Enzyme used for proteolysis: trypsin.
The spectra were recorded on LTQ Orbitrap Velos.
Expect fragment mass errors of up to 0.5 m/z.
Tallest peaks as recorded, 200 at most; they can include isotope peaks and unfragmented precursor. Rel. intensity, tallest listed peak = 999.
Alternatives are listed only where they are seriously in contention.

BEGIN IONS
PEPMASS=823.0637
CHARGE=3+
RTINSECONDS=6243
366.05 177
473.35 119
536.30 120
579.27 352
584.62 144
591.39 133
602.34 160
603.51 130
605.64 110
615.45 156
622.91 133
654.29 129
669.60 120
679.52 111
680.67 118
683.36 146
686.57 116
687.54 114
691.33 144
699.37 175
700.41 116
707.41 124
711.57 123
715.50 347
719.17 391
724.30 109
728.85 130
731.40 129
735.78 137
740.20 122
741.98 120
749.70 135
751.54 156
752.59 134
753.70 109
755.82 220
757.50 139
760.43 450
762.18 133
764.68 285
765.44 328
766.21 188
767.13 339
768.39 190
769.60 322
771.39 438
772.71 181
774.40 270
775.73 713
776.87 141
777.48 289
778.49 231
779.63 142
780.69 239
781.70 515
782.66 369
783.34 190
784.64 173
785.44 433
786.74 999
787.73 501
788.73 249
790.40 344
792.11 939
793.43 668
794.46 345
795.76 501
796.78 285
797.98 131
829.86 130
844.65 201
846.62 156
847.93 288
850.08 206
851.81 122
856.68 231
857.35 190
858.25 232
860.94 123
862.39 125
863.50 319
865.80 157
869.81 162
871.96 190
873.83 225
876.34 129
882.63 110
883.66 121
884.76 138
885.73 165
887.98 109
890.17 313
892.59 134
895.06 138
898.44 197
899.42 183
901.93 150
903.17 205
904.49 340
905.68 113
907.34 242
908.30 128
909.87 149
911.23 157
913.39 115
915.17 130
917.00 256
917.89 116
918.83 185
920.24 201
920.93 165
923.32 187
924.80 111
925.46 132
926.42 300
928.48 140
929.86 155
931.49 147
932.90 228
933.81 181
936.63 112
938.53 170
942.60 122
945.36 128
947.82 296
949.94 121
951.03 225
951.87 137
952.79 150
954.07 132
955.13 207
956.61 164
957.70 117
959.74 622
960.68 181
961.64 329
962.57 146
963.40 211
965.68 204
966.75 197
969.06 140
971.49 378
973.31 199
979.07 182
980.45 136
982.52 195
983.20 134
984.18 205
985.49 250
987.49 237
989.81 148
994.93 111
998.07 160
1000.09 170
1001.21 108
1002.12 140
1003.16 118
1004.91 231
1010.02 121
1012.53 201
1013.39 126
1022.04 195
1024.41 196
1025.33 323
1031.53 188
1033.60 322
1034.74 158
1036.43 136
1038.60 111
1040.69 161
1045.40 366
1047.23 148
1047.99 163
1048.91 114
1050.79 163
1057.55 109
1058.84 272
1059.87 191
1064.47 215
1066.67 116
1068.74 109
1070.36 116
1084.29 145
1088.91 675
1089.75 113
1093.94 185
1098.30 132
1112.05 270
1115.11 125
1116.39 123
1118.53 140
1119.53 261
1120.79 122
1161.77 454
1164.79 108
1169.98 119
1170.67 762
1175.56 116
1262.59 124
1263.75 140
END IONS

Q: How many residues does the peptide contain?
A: Residues: 21.

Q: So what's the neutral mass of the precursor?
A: 2466.169 Da, calculated as (m/z − 1.00728) × 3.

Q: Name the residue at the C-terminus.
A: K = lysine.

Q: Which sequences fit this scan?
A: KYSFEC(cam)TDGSSFVDEIEKVVK
Confidence: 98%

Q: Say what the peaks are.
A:
  473.35 y4+
  715.50 y6+
  844.65 y7+
  959.74 y8+
  1058.84 y9+
  719.17 y13++
  971.49 y17++
  1045.40 y18++
  1088.91 y19++
  1031.53 b8+
  1175.56 b10+
  1262.59 b11+
  960.68 y8+ iso1
  1059.87 y9+ iso1

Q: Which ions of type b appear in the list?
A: b8, b10 and b11.

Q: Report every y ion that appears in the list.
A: y4, y6, y7, y8, y9, y13, y17, y18 and y19.

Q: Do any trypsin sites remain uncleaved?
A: The chain stayed uncut after K1 and K18, which makes 2.

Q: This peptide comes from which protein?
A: Slit homolog 2 protein (SLIT2, A0A8V0Y6V4), residues 1505 to 1525 (not unique: other genes encoding it, 1).